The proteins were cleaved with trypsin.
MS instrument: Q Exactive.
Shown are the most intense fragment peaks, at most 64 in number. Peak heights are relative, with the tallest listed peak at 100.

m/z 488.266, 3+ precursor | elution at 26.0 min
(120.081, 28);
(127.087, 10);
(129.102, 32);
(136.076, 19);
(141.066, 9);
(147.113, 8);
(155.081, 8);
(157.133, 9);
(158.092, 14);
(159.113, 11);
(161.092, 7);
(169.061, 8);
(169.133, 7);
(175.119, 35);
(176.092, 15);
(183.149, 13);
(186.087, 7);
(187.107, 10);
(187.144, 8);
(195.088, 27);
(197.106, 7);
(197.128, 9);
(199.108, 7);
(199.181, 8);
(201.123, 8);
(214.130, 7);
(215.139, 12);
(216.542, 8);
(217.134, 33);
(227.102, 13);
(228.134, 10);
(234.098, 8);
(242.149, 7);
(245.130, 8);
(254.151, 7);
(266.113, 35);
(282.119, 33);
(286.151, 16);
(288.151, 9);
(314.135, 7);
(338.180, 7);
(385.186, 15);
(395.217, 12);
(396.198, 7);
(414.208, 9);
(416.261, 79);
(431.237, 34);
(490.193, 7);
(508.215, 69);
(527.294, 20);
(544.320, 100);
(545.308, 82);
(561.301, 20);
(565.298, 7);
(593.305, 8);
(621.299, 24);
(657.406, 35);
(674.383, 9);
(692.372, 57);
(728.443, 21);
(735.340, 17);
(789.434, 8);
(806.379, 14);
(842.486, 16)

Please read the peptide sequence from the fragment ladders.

The 3+ precursor ion, m/z 488.266, has neutral mass 1461.776 Da.

Series: y; read from: C-terminus; start: water plus a proton (19.018):
y1 175.119: +156.101 = R
y3 431.237: +256.118 = a mass that would fit Q + Q
y4 544.320: +113.083 = L/I
y5 657.406: +113.086 = L/I
y6 728.443: +71.037 = A
y7 842.486: +114.043 = N
Mass difference, last y ion to MH+: 620.30 = a gap, not read here

Series: b; read from: N-terminus; start: a proton (1.007):
b2 195.088: +194.081 = a gap that fits G + H (order open)
b3 282.119: +87.031 = S
b5 508.215: +226.096 = a gap that fits E + P (order open)
b6 621.299: +113.084 = L/I
b7 735.340: +114.041 = N
b8 806.379: +71.039 = A

So far the sequence reads [gap 194.081]S[gap 226.096]LNALL[gap 256.118]R, with masses in place of the unread parts. L = Leu or Ile.

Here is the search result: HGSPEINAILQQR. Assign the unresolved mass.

Gap 194.081 -> HG (194.080)
Gap 226.096 -> PE (226.095)
Gap 256.118 -> QQ (256.117)
Whole peptide: calculated 1461.769 Da, measured 1461.776.

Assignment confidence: almost certain, 99%
Marked peaks: 158.092 is y1-NH3+, 175.119 is y1+, 195.088 is b2+, 282.119 is b3+, 286.151 is y2-NH3+, 314.135 is internal SPE, 414.208 is y3-NH3+, 431.237 is y3+, 508.215 is b5+, 527.294 is y4-NH3+, 544.320 is y4+, 593.305 is a6+, 621.299 is b6+, 657.406 is y5+, 728.443 is y6+, 735.340 is b7+, 806.379 is b8+, 842.486 is y7+